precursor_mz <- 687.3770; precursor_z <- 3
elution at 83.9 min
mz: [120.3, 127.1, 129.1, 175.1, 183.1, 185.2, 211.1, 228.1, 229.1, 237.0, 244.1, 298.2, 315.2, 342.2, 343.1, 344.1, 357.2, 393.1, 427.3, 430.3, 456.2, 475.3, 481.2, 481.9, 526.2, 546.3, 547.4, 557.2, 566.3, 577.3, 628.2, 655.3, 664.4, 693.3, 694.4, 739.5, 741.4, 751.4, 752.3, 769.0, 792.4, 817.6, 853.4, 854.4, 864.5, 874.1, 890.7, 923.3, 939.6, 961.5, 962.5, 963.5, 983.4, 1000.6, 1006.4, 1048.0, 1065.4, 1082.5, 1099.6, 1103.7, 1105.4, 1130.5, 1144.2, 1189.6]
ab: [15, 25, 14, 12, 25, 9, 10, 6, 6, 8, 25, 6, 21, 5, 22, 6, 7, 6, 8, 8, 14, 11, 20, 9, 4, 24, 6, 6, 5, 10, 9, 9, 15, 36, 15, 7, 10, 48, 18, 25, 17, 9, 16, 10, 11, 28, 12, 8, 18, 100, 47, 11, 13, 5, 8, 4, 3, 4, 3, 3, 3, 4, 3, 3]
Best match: AGDVITSLNGK[Carbamyl]PISSFAALR, 90%
Modified residues: carbamylation on K11 | Error: +1.4 ppm | Share of listed intensity explained: 47% | Backbone bonds with an ion: 13 of 19 | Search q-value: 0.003 | Observed mass: 2059.109 Da | Residues whose order the peaks leave open: A1-G2, S7-N9, G10-K11, A17-L19
Ions assigned: b2 = 129.1; y1 = 175.1; b3 = 244.1; a4 = 315.2; y3-NH3 = 342.2; b4 = 343.1; y4 = 430.3; b5 = 456.2; y9++ = 481.2; b6 = 557.2; y5 = 577.3; b13++ = 655.3; y6 = 664.4; b8-H2O = 739.5; y7 = 751.4; b9-H2O = 853.4; y8 = 864.5; y9 = 961.5; y9 M+1 = 962.5; b11-NH3 = 1082.5; b11 = 1099.6; y11 = 1189.6

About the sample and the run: The enzyme used for digestion was trypsin. Mass spectrometer Orbitrap Fusion, fragmentation HCD. Fragments were measured at unit resolution, so match them within 0.5 m/z.